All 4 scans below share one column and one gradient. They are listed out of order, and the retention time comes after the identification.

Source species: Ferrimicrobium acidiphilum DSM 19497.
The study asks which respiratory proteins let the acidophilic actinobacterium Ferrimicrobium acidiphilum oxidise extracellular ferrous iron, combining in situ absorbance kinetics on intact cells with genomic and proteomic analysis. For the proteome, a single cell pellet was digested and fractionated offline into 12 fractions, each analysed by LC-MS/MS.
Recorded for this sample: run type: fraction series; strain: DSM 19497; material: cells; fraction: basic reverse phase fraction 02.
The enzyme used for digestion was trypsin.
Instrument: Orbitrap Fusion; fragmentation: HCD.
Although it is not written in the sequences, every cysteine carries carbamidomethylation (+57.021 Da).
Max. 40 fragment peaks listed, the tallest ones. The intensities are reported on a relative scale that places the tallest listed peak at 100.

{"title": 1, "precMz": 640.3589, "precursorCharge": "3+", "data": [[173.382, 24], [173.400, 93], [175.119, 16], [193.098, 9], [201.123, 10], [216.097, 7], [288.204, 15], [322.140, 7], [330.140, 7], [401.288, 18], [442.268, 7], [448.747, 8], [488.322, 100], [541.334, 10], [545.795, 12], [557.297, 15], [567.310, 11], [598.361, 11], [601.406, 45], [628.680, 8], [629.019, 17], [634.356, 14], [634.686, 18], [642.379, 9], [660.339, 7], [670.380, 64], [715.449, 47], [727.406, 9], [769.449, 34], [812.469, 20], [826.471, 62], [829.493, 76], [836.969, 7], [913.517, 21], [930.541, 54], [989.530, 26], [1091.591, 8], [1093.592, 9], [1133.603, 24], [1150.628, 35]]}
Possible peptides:
- DLKAEIVGYTNNLSLIR (confidence 99%)
Ion assignments: 488.32 -> y4; 829.49 -> y7; 670.38 -> b6; 826.47 -> b8; 930.54 -> y8; 715.45 -> y6; 601.41 -> y5; 1150.63 -> y10; 769.45 -> b7; 989.53 -> b9; 1133.60 -> y10-NH3; 913.52 -> y8-NH3; 812.47 -> y7-NH3; 634.69 -> parent-NH3+++; 401.29 -> y3; 175.12 -> y1; 557.30 -> b5; 288.20 -> y2; 634.36 -> parent-H2O+++; 545.80 -> b10++; 201.12 -> a2; 216.10 -> TN internal; 442.27 -> LKAE internal; 322.14 -> GYT internal; 330.14 -> TNN internal; 836.97 -> y15-H2O++
Eluted at 45.1 min

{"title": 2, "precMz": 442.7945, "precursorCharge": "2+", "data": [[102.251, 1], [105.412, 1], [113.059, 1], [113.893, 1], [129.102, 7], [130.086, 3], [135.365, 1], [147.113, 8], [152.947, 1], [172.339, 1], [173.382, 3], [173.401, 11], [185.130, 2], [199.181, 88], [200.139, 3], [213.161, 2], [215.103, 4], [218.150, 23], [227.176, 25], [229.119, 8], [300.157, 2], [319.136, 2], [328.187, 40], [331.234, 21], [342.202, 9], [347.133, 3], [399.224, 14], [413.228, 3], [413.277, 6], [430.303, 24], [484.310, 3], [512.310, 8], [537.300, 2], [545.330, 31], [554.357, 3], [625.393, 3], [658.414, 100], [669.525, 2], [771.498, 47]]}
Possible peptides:
- ILIDVLAK (confidence 99%)
Ion assignments: 658.41 -> y6; 199.18 -> a2; 771.50 -> y7; 328.19 -> IDV internal; 545.33 -> y5; 227.18 -> b2; 430.30 -> y4; 218.15 -> y2; 331.23 -> y3; 399.22 -> DVLA internal; 342.20 -> LID internal; 147.11 -> y1; 229.12 -> ID internal; 129.10 -> y1-H2O; 413.28 -> y4-NH3; 215.10 -> DV internal; 554.36 -> b5; 200.14 -> y2-H2O; 130.09 -> y1-NH3; 213.16 -> VL internal; 185.13 -> LA internal
Eluted at 38.8 min

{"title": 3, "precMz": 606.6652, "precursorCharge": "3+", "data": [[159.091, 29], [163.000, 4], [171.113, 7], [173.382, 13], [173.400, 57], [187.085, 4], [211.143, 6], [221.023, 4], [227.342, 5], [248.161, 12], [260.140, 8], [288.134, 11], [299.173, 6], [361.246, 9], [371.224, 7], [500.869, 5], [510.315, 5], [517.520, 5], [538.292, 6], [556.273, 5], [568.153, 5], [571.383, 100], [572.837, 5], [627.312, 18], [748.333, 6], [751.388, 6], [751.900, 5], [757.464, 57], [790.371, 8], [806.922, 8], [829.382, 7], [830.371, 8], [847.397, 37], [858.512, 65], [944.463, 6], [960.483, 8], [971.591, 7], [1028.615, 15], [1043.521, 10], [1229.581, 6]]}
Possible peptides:
- VAQQEAYGLTWPLITK (confidence 99%)
Ion assignments: 571.38 -> y5; 858.51 -> y7; 757.46 -> y6; 847.40 -> b8; 159.09 -> immonium W; 627.31 -> b6; 1028.62 -> y9; 248.16 -> y2; 288.13 -> TW internal; 1043.52 -> b10-H2O; 361.25 -> y3; 830.37 -> b8-NH3; 960.48 -> b9; 260.14 -> TW-CO internal; 790.37 -> b7; 171.11 -> b2; 829.38 -> b8-H2O; 971.59 -> y8; 299.17 -> b3; 211.14 -> PL internal; 751.90 -> y13-NH3++; 556.27 -> b5
Eluted at 44.3 min

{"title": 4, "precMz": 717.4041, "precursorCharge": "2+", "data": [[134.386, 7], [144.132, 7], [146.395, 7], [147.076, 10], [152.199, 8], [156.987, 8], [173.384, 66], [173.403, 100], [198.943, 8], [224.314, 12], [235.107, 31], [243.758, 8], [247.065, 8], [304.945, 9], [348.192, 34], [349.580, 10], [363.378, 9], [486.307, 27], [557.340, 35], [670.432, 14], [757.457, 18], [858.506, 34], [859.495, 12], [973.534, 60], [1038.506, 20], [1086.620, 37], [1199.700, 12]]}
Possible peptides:
- SFLLDTSIAPLTR (confidence 99%)
Ion assignments: 973.53 -> y9; 1086.62 -> y10; 557.34 -> y5; 858.51 -> y8; 348.19 -> b3; 235.11 -> b2; 486.31 -> y4; 757.46 -> y7; 670.43 -> y6; 1199.70 -> y11
Eluted at 44.3 min